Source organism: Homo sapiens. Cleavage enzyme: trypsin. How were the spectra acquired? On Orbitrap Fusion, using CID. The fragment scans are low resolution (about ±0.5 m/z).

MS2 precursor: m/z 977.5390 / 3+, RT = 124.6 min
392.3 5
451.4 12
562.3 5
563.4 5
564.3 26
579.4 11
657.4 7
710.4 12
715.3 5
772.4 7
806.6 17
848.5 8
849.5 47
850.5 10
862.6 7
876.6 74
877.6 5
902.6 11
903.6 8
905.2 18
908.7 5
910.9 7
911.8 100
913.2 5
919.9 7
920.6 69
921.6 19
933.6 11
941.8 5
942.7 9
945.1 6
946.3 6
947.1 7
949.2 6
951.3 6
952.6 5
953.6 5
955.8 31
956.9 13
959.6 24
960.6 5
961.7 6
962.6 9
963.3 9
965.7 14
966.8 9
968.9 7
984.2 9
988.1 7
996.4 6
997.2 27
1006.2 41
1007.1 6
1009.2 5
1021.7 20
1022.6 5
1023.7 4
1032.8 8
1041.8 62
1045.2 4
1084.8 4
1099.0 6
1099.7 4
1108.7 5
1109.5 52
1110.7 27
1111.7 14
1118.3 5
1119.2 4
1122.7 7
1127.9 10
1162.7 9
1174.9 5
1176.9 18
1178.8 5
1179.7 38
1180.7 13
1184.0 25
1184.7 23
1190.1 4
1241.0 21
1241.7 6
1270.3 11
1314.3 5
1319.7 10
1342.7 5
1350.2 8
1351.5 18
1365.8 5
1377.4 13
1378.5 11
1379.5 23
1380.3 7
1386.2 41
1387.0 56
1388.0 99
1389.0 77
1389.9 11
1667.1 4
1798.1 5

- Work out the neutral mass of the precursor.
  Take the m/z, subtract 1.00728, multiply what remains by 3, and you get 2929.595 Da.

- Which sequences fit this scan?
  (tmtpro)-SGDLGDMEPLK(tmtpro)GTTPLMQK(tmtpro) - 99%

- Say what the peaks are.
  b1 at 392.3; y1 at 451.4; b3 at 564.3; y2 at 579.4; y3 at 710.4; y9++ at 806.6; b6 at 849.5; b6 isotope at 850.5; b11++ at 876.6; y5-H2O or y11-H2O++ at 902.6; b12++ at 905.2; y11++ at 911.8; y5 at 920.6; y5 isotope at 921.6; a7 at 952.6; b13++ at 955.8; b7-H2O at 962.6; b14-H2O++ at 997.2; b14++ at 1006.2; y6 at 1021.7; y6 isotope at 1022.6; y13-H2O++ at 1032.8; y13++ at 1041.8; b8 at 1109.5; b8 isotope at 1110.7; y7 at 1122.7; y15++ at 1127.9; y8-NH3 at 1162.7; b17++ at 1176.9; y8 at 1179.7; y8 isotope at 1180.7; y16++ at 1184.0; b18++ at 1241.0; y17++ at 1241.7; y18++ at 1270.3; b10 at 1319.7

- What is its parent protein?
  Isoform 1AC of Catenin delta-1 (CTNND1, O60716-3), residues 920 to 938.

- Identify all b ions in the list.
  b1, b3, b6, b8, b10, b11, b12, b13, b14, b17 and b18.

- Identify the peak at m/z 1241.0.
  m/z 1241.0 is due to b18++, that is, the first 18 residues (SGDLGDMEPLKGTTPLMQ), charge 2+.

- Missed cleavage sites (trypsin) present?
  missed=1; after K11.